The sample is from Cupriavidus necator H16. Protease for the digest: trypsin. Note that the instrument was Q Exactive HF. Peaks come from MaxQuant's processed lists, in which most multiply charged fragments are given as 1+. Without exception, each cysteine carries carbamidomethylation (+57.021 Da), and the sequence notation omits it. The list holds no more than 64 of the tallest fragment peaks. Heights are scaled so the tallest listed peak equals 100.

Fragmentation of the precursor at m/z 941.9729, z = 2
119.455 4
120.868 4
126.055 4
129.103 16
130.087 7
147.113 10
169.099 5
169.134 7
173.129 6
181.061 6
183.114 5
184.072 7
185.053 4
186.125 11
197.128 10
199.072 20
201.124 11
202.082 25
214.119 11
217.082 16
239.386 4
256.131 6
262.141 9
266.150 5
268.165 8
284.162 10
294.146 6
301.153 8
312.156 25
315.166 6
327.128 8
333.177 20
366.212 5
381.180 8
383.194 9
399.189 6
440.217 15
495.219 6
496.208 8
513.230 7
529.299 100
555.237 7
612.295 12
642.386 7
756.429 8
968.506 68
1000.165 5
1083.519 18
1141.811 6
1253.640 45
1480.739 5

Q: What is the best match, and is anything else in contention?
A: {"ESISNVGLDPDNLPVADK": "99%"}

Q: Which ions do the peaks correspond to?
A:
* 129.103 = y1-H2O
* 130.087 = y1-NH3
* 147.113 = y1
* 169.134 = PV-CO internal
* 173.129 = SI-CO internal
* 183.114 = SI-H2O internal
* 184.072 = SN-H2O internal
* 186.125 = NV-CO internal
* 197.128 = PV internal
* 199.072 = b2-H2O
* 201.124 = SI internal
* 202.082 = SN internal
* 214.119 = NV internal
* 217.082 = b2
* 262.141 = y2
* 268.165 = PVA internal
* 301.153 = SNV internal
* 312.156 = b3-H2O
* 315.166 = y3-H2O
* 327.128 = PDN internal
* 333.177 = y3
* 383.194 = GLDP internal
* 399.189 = b4-H2O
* 440.217 = PDNL internal
* 513.230 = b5-H2O
* 529.299 = y5
* 612.295 = b6-H2O
* 642.386 = y6
* 756.429 = y7
* 968.506 = y9
* 1253.640 = y12